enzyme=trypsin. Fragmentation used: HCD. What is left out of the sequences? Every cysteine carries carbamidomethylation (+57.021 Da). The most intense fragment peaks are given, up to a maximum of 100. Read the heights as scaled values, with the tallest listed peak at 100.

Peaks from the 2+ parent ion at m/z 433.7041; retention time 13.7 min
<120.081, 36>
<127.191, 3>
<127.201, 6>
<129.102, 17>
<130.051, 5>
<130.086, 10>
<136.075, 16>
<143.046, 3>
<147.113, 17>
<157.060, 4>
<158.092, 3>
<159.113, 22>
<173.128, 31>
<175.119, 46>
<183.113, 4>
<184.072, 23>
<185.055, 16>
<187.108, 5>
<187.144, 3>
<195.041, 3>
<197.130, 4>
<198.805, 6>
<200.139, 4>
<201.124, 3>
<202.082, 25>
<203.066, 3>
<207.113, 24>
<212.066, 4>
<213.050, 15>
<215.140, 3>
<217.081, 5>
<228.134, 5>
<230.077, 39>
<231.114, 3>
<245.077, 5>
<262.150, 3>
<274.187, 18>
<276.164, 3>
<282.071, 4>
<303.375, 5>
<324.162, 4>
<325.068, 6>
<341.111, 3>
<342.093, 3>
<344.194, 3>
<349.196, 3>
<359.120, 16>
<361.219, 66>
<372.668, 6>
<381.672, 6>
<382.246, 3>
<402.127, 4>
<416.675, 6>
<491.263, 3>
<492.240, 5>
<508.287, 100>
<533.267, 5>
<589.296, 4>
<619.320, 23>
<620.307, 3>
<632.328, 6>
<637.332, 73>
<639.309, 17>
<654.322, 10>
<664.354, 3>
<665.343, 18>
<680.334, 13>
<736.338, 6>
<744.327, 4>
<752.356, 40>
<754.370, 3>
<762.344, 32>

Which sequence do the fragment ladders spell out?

Neutral precursor mass: 865.394 Da, from m/z 433.7041 at charge 2+.

Stepping through the y ions from the C-terminus, beginning from water plus a proton (19.018):
y1 175.119: +156.101 = R
y2 274.187: +99.068 = V
y3 361.219: +87.032 = S
y4 508.287: +147.068 = F
y5 637.332: +129.045 = E
y6 752.356: +115.024 = D
Going from the last y ion to the whole peptide (MH+): 114.04 = N

We read the b series from the N-terminus, starting from a proton (1.007):
b2 230.077: +229.070 = a gap that may be D + N (this step gives no order)
b3 359.120: +129.043 = E

The peptide NDEFSVR is the match, with a theoretical mass of 865.393 Da.

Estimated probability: 0.99
Interpreted peaks:
* 120.081 = imm(F)
* 158.092 = y1-NH3
* 159.113 = int. SV-CO
* 175.119 = y1
* 187.108 = int. SV
* 202.082 = a2
* 212.066 = b2-H2O
* 213.050 = b2-NH3
* 217.081 = int. DE-CO
* 230.077 = b2
* 245.077 = int. DE
* 274.187 = y2
* 341.111 = b3-H2O
* 342.093 = b3-NH3
* 344.194 = y3-NH3
* 359.120 = b3
* 361.219 = y3
* 491.263 = y4-NH3
* 508.287 = y4
* 619.320 = y5-H2O
* 620.307 = y5-NH3
* 637.332 = y5
* 752.356 = y6